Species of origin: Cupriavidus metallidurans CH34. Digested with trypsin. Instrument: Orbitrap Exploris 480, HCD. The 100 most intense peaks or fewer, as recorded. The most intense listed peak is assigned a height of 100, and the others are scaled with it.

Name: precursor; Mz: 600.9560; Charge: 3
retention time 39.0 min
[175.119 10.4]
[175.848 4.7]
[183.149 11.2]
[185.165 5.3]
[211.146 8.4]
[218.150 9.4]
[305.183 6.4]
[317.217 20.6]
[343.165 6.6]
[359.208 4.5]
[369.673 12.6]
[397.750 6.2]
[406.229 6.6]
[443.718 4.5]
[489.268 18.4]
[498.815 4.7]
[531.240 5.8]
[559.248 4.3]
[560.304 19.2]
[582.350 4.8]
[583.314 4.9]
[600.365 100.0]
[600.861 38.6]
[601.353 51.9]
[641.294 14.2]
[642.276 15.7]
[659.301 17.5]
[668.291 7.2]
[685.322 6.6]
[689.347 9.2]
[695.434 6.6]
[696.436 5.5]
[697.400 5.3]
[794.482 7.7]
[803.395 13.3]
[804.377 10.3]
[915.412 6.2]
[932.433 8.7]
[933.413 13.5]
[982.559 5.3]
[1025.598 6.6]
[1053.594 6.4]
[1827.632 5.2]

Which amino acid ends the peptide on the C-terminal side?
Lysine [K].

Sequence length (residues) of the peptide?
Length: 17 residues.

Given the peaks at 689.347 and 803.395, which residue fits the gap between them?
The match is asparagine (N): gap 114.048, residue mass 114.043.

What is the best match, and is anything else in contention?
QKDTDAPIENEAGN[Deamidated]GLK 0.98

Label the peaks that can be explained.
183.149: int PI-CO
211.146: int PI
317.217: y3
369.673: b7-H2O^2+
489.268: y5
560.304: y6
641.294: b6-H2O
642.276: b6-NH3
659.301: b6
685.322: b13^2+
689.347: y7
803.395: y8
915.412: y9-NH3
932.433: y9